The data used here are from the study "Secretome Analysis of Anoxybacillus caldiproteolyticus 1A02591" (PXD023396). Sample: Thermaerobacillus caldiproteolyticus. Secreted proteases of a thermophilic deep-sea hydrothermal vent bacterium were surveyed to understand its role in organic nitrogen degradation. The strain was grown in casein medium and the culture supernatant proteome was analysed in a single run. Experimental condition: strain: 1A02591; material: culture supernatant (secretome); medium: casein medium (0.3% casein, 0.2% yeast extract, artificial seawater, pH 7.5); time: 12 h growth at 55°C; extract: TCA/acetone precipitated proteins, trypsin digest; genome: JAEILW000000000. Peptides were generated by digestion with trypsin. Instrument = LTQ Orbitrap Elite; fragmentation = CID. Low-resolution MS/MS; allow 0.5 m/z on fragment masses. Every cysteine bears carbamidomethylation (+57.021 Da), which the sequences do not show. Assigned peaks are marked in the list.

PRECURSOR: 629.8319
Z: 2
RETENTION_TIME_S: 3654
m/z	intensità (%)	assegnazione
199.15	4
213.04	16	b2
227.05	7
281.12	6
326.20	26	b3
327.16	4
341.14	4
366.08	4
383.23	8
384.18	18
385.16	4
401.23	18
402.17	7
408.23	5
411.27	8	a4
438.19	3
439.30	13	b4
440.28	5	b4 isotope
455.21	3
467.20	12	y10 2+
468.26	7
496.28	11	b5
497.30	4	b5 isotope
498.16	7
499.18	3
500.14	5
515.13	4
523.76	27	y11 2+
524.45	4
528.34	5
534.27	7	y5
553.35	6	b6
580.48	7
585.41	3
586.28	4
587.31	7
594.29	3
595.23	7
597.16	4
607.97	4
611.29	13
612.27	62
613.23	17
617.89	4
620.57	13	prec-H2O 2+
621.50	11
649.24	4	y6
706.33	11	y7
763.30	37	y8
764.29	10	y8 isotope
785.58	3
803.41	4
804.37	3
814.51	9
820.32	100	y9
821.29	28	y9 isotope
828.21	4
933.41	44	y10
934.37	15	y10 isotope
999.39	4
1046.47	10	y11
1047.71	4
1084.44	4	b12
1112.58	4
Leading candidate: VLIIGGGDCGAAR
Conf.: 99%
Mods: only the fixed ones
Formula: C52H91N17O17S
Monoisotopic mass: 1257.6500 Da
Error: -0.6 ppm
Matched intensity: 57%
Bond coverage: 8 of 12
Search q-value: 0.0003
Order not fixed by the main ion series: V1-L2, C9-A12